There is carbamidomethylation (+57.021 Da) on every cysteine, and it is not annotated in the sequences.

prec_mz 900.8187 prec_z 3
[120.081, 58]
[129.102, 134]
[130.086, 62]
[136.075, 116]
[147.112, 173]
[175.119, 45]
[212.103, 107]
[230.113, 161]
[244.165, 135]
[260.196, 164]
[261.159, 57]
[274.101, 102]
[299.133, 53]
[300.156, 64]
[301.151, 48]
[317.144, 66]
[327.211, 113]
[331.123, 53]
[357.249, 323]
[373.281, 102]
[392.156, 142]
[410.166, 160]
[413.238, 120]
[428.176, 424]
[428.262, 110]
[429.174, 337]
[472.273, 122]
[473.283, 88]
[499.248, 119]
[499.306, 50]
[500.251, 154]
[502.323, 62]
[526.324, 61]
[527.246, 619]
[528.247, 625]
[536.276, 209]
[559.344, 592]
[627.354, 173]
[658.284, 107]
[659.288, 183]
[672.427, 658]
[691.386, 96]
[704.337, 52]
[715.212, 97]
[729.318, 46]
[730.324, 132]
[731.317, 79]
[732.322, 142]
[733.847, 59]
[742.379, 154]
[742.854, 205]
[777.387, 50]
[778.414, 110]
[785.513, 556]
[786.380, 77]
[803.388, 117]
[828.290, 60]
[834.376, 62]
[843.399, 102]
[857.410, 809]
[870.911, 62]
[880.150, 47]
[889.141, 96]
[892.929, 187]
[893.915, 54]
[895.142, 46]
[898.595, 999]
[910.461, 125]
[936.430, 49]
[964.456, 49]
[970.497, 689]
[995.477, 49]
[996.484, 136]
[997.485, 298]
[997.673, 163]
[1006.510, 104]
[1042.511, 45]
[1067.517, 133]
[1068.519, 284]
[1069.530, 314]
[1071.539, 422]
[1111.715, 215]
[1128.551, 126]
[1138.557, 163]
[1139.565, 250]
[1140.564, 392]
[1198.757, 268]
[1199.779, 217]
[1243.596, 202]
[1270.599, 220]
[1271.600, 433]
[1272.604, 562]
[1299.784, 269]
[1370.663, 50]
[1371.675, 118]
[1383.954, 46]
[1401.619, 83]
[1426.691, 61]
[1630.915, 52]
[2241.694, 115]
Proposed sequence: (ac)-KVATAQDDVTGDGTTSNVLIIGELLK - 0.90
Calculated mass: 2699.4229 Da; Share of listed intensity explained: 37%; Cleavages seen: 16 of 25; Organism: Homo sapiens; Precursor neutral mass: 2699.434 Da; Order not shown by the fragments: K1-V9, G13-T14
Fragment matches: 129.102 [y1-H2O], 130.086 [y1-NH3], 147.112 [y1], 260.196 [y2], 274.101 [internal TGD], 300.156 [internal IGE], 301.151 [internal TAQ], 331.123 [internal TGDG], 373.281 [y3], 413.238 [internal IIGE], 502.323 [y4], 536.276 [b10++], 559.344 [y5], 672.427 [y6], 742.854 [b15-H2O++], 785.513 [y7], 892.929 [b18-H2O++], 895.142 [precursor-NH3+++], 898.595 [y8], 970.497 [b9], 997.673 [y9], 1071.539 [b10], 1111.715 [y10], 1128.551 [b11], 1198.757 [y11], 1243.596 [b12], 1299.784 [y12]

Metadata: The biological source of the sample is Homo sapiens. The method of fragmentation was HCD.